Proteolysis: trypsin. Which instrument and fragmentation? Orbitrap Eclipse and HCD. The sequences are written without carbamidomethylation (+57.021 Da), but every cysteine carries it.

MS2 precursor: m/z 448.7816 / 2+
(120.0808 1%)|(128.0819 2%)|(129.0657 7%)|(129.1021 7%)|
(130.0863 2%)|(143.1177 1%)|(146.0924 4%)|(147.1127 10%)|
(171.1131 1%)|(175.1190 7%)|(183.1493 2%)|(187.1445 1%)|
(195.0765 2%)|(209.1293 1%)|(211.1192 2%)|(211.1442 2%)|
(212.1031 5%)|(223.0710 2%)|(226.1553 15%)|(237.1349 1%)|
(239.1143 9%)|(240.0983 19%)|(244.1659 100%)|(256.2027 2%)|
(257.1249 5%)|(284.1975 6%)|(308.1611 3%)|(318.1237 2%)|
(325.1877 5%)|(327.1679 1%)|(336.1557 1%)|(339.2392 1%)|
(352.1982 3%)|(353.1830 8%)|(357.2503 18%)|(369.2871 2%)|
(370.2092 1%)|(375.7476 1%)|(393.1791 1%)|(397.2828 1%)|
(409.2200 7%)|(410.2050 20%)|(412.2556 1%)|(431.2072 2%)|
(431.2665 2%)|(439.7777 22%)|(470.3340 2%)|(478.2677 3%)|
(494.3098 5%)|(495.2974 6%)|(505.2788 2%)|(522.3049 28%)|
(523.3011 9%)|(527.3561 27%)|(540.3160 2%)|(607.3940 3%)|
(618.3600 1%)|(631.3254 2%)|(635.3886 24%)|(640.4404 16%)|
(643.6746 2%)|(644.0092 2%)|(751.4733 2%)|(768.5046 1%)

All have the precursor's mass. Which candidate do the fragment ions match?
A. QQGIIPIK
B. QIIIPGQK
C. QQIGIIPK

Option C. Counting the matched b and y ions gives 7 for A, 2 for B and 10 for C.

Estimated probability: 99%
Peak identities: 129.1021 [y1-H2O] | 130.0863 [y1-NH3] | 143.1177 [int. IG-CO] | 147.1127 [y1] | 171.1131 [int. IG] | 183.1493 [int. IP-CO] | 211.1442 [int. IP] | 226.1553 [y2-H2O] | 239.1143 [b2-H2O] | 240.0983 [b2-NH3] | 244.1659 [y2] | 257.1249 [b2] | 284.1975 [int. IGI] | 339.2392 [y3-H2O] | 352.1982 [b3-H2O] | 353.1830 [b3-NH3] | 357.2503 [y3] | 370.2092 [b3] | 397.2828 [int. IGII] | 409.2200 [b4-H2O] | 410.2050 [b4-NH3] | 412.2556 [int. QIGI] | 439.7777 [p-H2O++] | 470.3340 [y4] | 522.3049 [b5-H2O] | 527.3561 [y5] | 540.3160 [b5] | 635.3886 [b6-H2O] | 640.4404 [y6] | 751.4733 [y7-NH3] | 768.5046 [y7]